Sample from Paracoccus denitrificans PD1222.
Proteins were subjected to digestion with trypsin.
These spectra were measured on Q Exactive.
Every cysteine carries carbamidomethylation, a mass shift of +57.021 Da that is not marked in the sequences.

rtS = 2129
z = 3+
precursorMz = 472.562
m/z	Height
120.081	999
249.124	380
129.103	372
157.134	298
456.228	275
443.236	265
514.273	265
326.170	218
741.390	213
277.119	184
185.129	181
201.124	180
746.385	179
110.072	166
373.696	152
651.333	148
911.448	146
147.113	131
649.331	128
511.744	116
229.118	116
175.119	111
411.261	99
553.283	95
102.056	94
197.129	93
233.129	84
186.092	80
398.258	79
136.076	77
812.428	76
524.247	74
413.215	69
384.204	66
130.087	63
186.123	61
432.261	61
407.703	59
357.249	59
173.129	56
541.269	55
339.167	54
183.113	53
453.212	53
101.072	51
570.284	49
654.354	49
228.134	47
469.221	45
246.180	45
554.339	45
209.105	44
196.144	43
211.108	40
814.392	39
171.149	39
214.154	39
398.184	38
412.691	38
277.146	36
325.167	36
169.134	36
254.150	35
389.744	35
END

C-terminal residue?
Arginine (R)

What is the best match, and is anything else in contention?
FEVEPYHAPNGR
Posterior probability: 99%

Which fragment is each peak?
  102.056 E immonium
  110.072 H immonium
  120.081 F immonium
  136.076 Y immonium
  175.119 y(1)
  201.124 int. EV-CO
  209.105 int. HA
  211.108 int. EV-H2O
  229.118 int. EV
  249.124 a(2)
  277.119 b(2)
  326.170 y(6)++
  398.184 int. PYH
  407.703 y(7)++
  443.236 y(4)
  456.228 y(8)++
  469.221 int. PYHA
  511.744 y(9)-H2O++
  514.273 y(5)
  570.284 y(10)++
  651.333 y(6)
  814.392 y(7)
  911.448 y(8)

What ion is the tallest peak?
Peak at m/z 120.081, assigned F immonium: the immonium ion of phenylalanine.